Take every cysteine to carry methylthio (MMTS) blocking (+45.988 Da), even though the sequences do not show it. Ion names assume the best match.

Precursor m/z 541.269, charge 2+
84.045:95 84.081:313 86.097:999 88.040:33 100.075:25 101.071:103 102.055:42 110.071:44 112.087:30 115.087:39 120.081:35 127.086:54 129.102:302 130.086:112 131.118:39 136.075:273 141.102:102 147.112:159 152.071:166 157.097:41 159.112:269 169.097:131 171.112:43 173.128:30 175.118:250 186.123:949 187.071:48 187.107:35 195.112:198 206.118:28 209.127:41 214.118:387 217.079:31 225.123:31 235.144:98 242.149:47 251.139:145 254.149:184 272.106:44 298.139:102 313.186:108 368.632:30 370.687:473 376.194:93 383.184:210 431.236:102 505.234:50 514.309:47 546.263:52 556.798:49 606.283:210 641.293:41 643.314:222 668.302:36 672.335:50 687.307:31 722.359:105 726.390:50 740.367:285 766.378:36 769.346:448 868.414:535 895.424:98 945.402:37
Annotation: 186.12 is a2, 868.41 is y7, 769.35 is y6, 214.12 is b2, 136.08 is imm Y, 175.12 is y1, 606.28 is y5, 313.19 is b3, 84.05 is imm E-H2O, 376.19 is y3, 505.23 is y4, 102.06 is imm E, 112.09 is imm R-NH3
Assignment: NVVYTESNR, very high, 99%
Modifications: none
Chemical formula: C45H72N14O17
Intensity explained: 37%
Protein: pH-response regulator protein palF/RIM8 (RIM8, P53179)
Protein's organism: Saccharomyces cerevisiae
Measured neutral mass: 1080.523 Da
Stretches of unproven order: N1-V2, S7-N8

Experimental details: Organism: Saccharomyces cerevisiae. The sample: material: whole cell lysate, affinity pulldown eluate; medium: YPD; time: mid-exponential phase. Protease used: trypsin. Run on Q Exactive.